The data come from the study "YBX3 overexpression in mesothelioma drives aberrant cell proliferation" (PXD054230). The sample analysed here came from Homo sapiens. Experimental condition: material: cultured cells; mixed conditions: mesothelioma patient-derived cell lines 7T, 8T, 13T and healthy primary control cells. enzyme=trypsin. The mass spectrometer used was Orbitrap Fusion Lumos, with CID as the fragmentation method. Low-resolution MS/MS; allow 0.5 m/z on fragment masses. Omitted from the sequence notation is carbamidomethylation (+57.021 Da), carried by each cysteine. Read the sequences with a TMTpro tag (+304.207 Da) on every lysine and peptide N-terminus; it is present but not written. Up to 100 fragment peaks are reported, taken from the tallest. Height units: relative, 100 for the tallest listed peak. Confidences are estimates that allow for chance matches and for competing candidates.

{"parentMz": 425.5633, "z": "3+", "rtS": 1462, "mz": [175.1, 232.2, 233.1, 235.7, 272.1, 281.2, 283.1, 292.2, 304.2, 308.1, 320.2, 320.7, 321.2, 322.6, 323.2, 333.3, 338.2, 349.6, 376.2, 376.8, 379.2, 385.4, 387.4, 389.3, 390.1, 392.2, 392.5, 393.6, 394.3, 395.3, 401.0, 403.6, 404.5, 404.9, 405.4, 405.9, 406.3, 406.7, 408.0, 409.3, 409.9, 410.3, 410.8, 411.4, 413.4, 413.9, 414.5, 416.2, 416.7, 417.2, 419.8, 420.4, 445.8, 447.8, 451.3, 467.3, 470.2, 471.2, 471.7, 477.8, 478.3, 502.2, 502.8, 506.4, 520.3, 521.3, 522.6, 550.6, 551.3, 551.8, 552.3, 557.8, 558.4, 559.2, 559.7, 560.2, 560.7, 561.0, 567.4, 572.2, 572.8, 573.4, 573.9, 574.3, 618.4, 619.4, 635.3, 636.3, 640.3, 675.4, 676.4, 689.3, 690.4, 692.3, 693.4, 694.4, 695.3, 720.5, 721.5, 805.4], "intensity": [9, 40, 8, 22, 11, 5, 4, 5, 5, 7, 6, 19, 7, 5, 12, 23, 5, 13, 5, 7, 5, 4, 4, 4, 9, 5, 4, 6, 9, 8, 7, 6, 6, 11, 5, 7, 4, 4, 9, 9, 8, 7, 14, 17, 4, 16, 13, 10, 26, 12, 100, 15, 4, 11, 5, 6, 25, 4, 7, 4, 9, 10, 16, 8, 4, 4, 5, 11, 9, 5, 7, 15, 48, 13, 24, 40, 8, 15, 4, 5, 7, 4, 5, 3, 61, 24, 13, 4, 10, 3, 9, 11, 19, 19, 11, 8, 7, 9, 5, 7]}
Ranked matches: {"NSEGLHSAR": "98%"}
Mods: only the fixed ones
Formula: C46[13C]7H88N16[15N]2O18
Calculated mass: 1273.6700 Da
Precursor error: -1.5 ppm
Cleavages seen: 5 of 8
Residues the ladder does not order: N1-E3, S7-A8
Ion assignments: 419.8 -> prec-H2O+++, 618.4 -> b3-NH3+, 470.2 -> y4+, 619.4 -> b3-NH3+ M+1, 333.3 -> y3+, 235.7 -> y4++, 692.3 -> b4+, 320.7 -> y6++, 635.3 -> b3+, 693.4 -> b4+ M+1, 640.3 -> y6+, 478.3 -> a2+, 175.1 -> y1+, 551.3 -> b8++, 471.7 -> b6++, 805.4 -> b5+, 292.2 -> y5++, 471.2 -> y4+ M+1, 636.3 -> b3+ M+1